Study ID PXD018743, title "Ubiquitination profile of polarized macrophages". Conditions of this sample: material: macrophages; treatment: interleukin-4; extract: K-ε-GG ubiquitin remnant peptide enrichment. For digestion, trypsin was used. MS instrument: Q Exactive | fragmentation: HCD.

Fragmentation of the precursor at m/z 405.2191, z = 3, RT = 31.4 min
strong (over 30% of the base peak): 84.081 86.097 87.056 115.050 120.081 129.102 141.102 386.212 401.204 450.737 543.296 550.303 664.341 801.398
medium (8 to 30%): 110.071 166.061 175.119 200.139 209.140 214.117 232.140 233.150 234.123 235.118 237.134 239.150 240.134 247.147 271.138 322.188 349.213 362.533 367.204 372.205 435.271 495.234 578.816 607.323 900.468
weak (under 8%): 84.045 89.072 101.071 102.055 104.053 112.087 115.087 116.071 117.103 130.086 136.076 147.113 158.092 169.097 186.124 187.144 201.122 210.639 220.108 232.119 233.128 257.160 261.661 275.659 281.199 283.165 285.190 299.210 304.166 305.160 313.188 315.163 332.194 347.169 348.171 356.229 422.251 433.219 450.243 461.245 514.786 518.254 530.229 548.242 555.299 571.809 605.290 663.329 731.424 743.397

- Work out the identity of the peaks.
  y1 +R	175.119
y2 +F	322.188
y3 +L	435.271
y7	801.398
y7++	401.204
y8 +V	900.468
y8++	450.737
y9++ +K[GG]	571.809
b4	550.303
b4++	275.659
b5 +G	607.323
b5++	304.166
y1-NH3	158.092
y2-NH3	305.160
int. GG-CO	87.056
int. GG	115.050
int. VH-CO	209.140
int. VH	237.134
imm L/I	86.097
imm H	110.071
imm R-NH3	112.087
imm F	120.081

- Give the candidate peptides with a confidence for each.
  AK[GG]VHGGDLFR (confidence 99%)